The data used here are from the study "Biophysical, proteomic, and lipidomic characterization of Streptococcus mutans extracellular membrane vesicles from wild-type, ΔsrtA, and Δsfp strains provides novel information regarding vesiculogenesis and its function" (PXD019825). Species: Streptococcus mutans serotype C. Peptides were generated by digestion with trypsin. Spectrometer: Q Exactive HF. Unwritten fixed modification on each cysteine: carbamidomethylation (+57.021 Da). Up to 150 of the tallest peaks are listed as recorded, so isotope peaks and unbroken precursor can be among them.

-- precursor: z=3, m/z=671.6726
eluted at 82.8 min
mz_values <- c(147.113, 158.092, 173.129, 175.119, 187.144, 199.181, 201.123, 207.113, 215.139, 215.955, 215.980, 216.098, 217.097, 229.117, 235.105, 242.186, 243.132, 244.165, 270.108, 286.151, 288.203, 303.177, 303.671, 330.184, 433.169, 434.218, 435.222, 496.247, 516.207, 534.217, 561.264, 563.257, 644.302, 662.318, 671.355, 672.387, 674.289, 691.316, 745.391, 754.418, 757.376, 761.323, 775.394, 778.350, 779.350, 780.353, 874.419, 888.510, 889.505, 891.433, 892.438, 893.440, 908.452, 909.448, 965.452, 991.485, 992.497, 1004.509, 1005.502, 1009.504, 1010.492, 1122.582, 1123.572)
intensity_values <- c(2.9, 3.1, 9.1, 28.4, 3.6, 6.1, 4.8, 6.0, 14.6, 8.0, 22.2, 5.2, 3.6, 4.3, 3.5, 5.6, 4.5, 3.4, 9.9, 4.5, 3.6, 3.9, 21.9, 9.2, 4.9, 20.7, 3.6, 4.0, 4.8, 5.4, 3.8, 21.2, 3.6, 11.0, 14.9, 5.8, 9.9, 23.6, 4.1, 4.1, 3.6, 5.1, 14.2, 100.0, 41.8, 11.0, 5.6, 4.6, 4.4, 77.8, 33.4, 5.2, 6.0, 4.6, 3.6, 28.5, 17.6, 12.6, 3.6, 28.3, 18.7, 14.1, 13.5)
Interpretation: FSLKPGDYTIISQEMQR
Certainty: 99%
Elemental formula: C89H141N23O28S
Calculated monoisotopic mass: 2012.0037 Da
Precursor mass error: -3.8 ppm
Taxon: Streptococcus mutans
Order taken from the database: F1-S2, L3-D7
Peaks accounted for: 158.09 = y(1)-NH3+; 173.13 = internal-SL-CO; 175.12 = y(1)+; 187.14 = internal-TI-CO; 201.12 = internal-SL; 207.11 = a(2)+; 215.14 = internal-TI; 216.10 = internal-SQ; 217.10 = b(2)-H2O+; 235.11 = b(2)+; 242.19 = internal-LK; 270.11 = internal-PGD; 286.15 = y(2)-NH3+; 303.18 = y(2)+; 330.18 = b(3)-H2O+; 433.17 = internal-PGDY; 434.22 = y(3)+; 435.22 = y(3)+ M+1; 496.25 = b(9)-H2O++; 534.22 = internal-PGDYT; 563.26 = y(4)+; 674.29 = y(5)-NH3+; 691.32 = y(5)+; 745.39 = b(7)+; 761.32 = y(6)-NH3+; 778.35 = y(6)+; 779.35 = y(6)+ M+1; 780.35 = y(6)+ M+2; 874.42 = y(7)-NH3+; 891.43 = y(7)+; 892.44 = y(7)+ M+1; 893.44 = y(7)+ M+2; 908.45 = b(8)+; 909.45 = b(8)+ M+1; 991.49 = b(9)-H2O+; 1004.51 = y(8)+; 1009.50 = b(9)+; 1122.58 = b(10)+